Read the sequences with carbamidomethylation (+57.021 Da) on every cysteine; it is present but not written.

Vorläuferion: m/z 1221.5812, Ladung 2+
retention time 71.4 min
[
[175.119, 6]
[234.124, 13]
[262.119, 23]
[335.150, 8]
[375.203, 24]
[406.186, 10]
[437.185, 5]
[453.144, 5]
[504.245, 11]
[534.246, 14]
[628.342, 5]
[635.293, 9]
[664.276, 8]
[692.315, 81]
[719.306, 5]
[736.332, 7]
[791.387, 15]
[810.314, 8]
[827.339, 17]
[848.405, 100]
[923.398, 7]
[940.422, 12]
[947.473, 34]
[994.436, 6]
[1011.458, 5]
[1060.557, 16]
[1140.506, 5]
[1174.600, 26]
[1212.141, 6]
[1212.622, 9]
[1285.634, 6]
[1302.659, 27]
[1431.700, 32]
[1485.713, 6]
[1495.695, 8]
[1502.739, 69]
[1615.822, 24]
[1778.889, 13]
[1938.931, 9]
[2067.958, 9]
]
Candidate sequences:
1. NFIECYIAEQNLVGVGTGAACR: 99%
Modified residues: only the fixed ones
Chemical formula: C104H164N30O34S2
Calculated mass: 2441.1468 Da
Matched intensity: 95%
Bond coverage: 19 of 21
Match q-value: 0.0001
Precursor neutral mass: 2441.148 Da
Annotation:
* 175.12 = y(1)
* 234.12 = a(2)
* 262.12 = b(2)
* 335.15 = y(2)
* 375.20 = b(3)
* 406.19 = y(3)
* 437.19 = int. CYI
* 453.14 = int. ECY
* 504.25 = b(4)
* 534.25 = y(5)
* 635.29 = y(6)
* 664.28 = b(5)
* 692.32 = y(7)
* 791.39 = y(8)
* 810.31 = b(6)-NH3
* 827.34 = b(6)
* 848.41 = y(9)
* 923.40 = b(7)-NH3
* 940.42 = b(7)
* 947.47 = y(10)
* 994.44 = b(8)-NH3
* 1011.46 = b(8)
* 1060.56 = y(11)
* 1140.51 = b(9)
* 1174.60 = y(12)
* 1285.63 = y(13)-NH3
* 1302.66 = y(13)
* 1431.70 = y(14)
* 1485.71 = y(15)-NH3
* 1495.70 = b(12)
* 1502.74 = y(15)
* 1615.82 = y(16)
* 1778.89 = y(17)
* 1938.93 = y(18)
* 2067.96 = y(19)

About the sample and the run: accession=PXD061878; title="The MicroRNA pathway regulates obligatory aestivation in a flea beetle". The sample was prepared from Psylliodes chrysocephalus. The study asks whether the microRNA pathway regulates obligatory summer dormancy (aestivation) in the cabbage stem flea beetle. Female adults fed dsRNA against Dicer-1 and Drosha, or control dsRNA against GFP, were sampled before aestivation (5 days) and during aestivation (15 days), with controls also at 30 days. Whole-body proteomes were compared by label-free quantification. The protease used was trypsin. Mass spectrometer: Q Exactive. Fragmentation method: HCD.